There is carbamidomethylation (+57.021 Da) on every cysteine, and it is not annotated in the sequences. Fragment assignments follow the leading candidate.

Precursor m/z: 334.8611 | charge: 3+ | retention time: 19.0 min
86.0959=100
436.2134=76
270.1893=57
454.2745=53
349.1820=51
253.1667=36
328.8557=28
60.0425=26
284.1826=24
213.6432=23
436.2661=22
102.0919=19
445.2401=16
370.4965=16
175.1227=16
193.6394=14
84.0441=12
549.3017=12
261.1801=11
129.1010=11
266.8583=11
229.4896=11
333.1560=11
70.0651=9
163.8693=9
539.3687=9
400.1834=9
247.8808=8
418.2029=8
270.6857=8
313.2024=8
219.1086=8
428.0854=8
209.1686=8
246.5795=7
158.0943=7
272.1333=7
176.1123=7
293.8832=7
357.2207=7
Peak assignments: y3 +SSR at 349.18 | y4 +S at 436.21 | y5 +L at 549.30 | y8 2+ +RPS at 445.24 | b2 +IR at 270.19 | b4 +PS at 454.27 | b5 2+ +L at 284.18 | y1-NH3 at 158.09 | y4-H2O at 418.20 | b2-NH3 at 253.17 | b3-H2O 2+ at 175.12 | b4-H2O at 436.27 | p-H2O 3+ at 328.86 | Imm-P at 70.07 | Imm-L/I at 86.10
Possible peptides:
1. IRPSLSSSR	0.99
Molecular formula: C41H75N15O14
Theoretical neutral mass: 1001.5618 Da
Precursor error: -0.3 ppm
Explained intensity: 65%
Backbone bonds with an ion: 5 of 8
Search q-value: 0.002
Protein match: Large ribosomal subunit protein eL15 (rpl15A, I3R1Z8)
Residues: 184-192
Neutral mass: 1001.561 Da
Peptide ends: one end was not made by the enzyme

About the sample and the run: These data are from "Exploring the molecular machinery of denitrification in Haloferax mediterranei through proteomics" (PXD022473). This sample is of Haloferax mediterranei ATCC 33500 origin. Membrane pellet solubilised with Triton X-100, enriched by DEAE-Sepharose then Q-Sepharose; TCA precipitation, reduction, alkylation, trypsin in-solution digestion, C18 desalting; Agilent 1290 LC with AdvanceBio peptide mapping column, 6550 QTOF, positive ESI, Auto MS/MS top 20. Sample conditions: strain: R-4 (ATCC 33500); material: membrane fraction (detergent micelles); genotype: wild type; treatment: anaerobic with 50 mM nitrate (denitrifying); time: 6 days anaerobic incubation; medium: 20% salt water with 0.5% yeast extract; extract: Triton X-100 solubilised membrane proteins; method: reversed-phase peptide LC, positive ESI QTOF, Auto MS/MS. The protease here was trypsin. Method used for fragmentation: CID.